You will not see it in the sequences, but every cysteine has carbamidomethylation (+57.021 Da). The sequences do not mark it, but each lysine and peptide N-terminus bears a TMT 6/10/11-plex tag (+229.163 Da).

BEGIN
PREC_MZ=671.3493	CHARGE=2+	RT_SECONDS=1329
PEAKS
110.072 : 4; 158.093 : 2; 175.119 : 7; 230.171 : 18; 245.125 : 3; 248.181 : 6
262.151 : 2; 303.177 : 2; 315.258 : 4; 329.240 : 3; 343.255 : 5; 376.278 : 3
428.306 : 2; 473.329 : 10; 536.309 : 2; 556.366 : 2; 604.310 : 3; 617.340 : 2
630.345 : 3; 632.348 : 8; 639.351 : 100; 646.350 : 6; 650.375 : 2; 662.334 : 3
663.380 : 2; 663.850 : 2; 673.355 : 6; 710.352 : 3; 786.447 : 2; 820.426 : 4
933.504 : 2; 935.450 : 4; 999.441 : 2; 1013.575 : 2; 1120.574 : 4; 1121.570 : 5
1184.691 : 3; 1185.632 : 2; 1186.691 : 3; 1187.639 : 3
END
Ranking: {"LSSDTSLM[Oxidation]SR": "confident"}
Chemical formula: C51[13C]4H97N14[15N]O21S
Monoisotopic mass: 1340.6809 Da
Precursor error: +2.4 ppm
Explained intensity: 67%
Neutral mass: 1340.684 Da
Order not fixed by the main ion series: S2-D4, T5-S6
Marked peaks:
- 158.093: y1-17
- 175.119: y1
- 230.171: cleaved tag
- 245.125: y2-17
- 262.151: y2
- 315.258: a1
- 343.255: b1
- 632.348: b4
- 639.351: p-64^2
- 646.350: y6-64
- 710.352: y6
- 820.426: b6
- 933.504: b7
- 935.450: y9-64
- 999.441: y9

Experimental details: Species of origin: Rattus norvegicus. Recorded for this sample: material: adenohypophysis; multiplexed conditions: negative control and GnRH (gonadorelin) treated. Proteins were proteolysed with trypsin. The peptide ions were fragmented by HCD; the mass spectrometer was Q Exactive HF.